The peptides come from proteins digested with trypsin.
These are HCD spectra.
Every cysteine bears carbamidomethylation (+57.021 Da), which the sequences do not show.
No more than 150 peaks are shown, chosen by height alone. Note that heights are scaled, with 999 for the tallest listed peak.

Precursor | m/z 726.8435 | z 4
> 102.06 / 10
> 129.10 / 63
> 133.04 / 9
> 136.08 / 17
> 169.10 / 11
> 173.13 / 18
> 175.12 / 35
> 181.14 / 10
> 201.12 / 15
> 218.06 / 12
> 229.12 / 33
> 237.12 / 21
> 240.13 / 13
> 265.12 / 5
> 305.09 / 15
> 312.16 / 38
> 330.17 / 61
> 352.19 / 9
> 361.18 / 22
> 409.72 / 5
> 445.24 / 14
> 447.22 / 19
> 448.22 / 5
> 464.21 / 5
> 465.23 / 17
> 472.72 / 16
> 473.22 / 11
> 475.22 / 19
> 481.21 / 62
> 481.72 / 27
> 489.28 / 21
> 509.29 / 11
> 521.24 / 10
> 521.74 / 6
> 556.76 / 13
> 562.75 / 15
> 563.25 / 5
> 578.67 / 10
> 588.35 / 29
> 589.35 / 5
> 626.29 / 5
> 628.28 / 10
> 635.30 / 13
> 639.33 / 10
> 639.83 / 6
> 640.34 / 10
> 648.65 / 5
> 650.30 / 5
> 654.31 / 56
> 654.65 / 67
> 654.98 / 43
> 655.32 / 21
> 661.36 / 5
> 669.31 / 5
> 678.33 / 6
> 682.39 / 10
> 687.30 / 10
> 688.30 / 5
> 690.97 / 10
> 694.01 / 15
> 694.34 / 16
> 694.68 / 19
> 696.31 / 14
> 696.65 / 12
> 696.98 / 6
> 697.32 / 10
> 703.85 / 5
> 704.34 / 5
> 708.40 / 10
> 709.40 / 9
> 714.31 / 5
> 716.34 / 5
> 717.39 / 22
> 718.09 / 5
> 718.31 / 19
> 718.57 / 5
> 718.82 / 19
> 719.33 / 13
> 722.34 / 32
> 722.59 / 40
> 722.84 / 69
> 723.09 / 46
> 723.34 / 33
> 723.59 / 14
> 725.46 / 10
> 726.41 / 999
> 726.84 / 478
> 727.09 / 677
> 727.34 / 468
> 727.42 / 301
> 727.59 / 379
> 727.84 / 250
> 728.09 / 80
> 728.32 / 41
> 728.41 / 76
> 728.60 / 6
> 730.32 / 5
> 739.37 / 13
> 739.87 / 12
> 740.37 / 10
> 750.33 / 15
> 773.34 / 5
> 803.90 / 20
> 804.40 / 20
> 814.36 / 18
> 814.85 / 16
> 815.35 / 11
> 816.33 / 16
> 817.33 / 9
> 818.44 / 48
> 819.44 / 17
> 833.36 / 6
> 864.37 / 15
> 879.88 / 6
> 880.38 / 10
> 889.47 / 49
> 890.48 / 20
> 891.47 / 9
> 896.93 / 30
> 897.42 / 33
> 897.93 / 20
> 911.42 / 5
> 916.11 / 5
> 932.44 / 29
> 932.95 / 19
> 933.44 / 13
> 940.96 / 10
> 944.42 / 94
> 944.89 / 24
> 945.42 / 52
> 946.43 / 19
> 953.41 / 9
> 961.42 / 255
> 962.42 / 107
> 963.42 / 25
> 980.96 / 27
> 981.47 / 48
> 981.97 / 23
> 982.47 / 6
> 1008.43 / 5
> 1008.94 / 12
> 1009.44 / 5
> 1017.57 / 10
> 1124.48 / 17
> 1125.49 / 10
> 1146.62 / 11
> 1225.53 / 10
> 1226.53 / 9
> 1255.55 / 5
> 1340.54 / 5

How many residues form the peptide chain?
26 residues.

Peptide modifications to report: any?
No, there is none to report.

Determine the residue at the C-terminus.
Arginine, R.

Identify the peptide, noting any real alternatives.
CGSPREEKPAGEEAEMEKATEVKGER [very strong, 99%]

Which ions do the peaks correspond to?
727.09 precursor++++ M+1, 726.84 precursor++++, 944.42 b(8)+, 722.84 precursor-NH3++++ M+1, 654.65 y(18)+++ M+1, 330.17 internal TEV, 654.31 y(18)+++, 945.42 b(8)+ M+1, 889.47 y(8)+, 981.47 y(18)++ M+1, 818.44 y(7)+, 723.09 precursor-NH3++++ M+2, 654.98 y(18)+++ M+2, 722.59 precursor-NH3++++, 312.16 internal TEV-H2O, 175.12 y(1)+, 723.34 precursor-NH3++++ M+3, 897.42 y(16)++ M+1, 722.34 precursor-H2O++++, 896.93 y(16)++, 932.44 y(17)++, 588.35 y(5)+, 980.96 y(18)++, 981.97 y(18)++ M+2, 717.39 y(6)+, 361.18 y(3)+, 655.32 y(18)+++ M+3, 489.28 y(4)+, 890.48 y(8)+ M+1, 897.93 y(16)++ M+2, 803.90 y(14)++, 804.40 y(14)++ M+1, 946.43 b(8)+ M+2, 814.36 b(15)++, 819.44 y(7)+ M+1, 472.72 b(8)++, 816.33 b(7)+, 814.85 b(15)++ M+1, 305.09 b(3)+, 445.24 y(8)++, 696.31 b(19)+++, 556.76 b(10)++, 739.37 y(13)++, 696.65 b(19)+++ M+1, 218.06 b(2)+, 739.87 y(13)++ M+1, 509.29 y(9)++, 1146.62 y(10)+, 473.22 b(8)++ M+1, 687.30 b(6)+, 640.34 internal PREEK, 1017.57 y(9)+, 521.24 b(9)++, 639.33 y(11)++, 880.38 b(16)++ M+1, 102.06 E immonium, 697.32 b(19)+++ M+3, 133.04 a(1)+, 817.33 b(7)+ M+1, 639.83 y(11)++ M+1, 879.88 b(16)++, 982.47 y(18)++ M+3, 521.74 b(9)++ M+1, 696.98 b(19)+++ M+2, 714.31 b(13)++, 688.30 b(6)+ M+1, 589.35 y(5)+ M+1, 703.85 y(12)++, 409.72 y(7)++, 1008.43 b(18)++

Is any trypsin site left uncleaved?
Number missed: 3, directly after R5, K18 and K23.

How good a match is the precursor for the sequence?
The error is +2.0 ppm, given a calculated m/z of 726.8420.

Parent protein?
CapZ-interacting protein (RCSD1, Q6JBY9), residues 296 to 321.

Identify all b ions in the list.
b2, b3, b6, b7, b8, b9, b10, b13, b15, b16, b18 and b19.